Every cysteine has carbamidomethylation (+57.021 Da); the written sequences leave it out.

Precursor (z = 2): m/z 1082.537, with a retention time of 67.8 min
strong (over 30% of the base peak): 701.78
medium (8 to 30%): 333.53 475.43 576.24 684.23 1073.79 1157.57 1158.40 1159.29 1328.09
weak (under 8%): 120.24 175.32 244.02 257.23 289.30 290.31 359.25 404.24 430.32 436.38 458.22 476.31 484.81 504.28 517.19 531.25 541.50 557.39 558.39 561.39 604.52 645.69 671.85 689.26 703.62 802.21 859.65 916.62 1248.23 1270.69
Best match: FGQAATMEGIGAIGGTPPAFNR with an M+1 precursor
Confidence in the match: very likely, 90%
Modified residues: none | Molecular formula: C95H147N27O29S | Explained intensity: 65% | Bond coverage: 14 of 21 | Measured neutral mass: 2163.059 Da (M+1 peak)
Explained peaks:
y1: 175.32
y2: 289.30
y3: 436.38
y5: 604.52
y6: 701.78
y8: 859.65
y9: 916.62
y12: 1157.57
y13: 1270.69
y14: 1328.09
b3: 333.53
b4: 404.24
b5: 475.43
b6: 576.24
b5-NH3: 458.22
b6-H2O: 558.39
b5 iso1: 476.31
y12 iso1: 1158.40

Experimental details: The sample material stems from Mus musculus. For digestion, trypsin was used. The measurements used Orbitrap Fusion Lumos as the mass spectrometer and HCD for fragmentation. Fragments were measured at unit resolution, so match them within 0.5 m/z.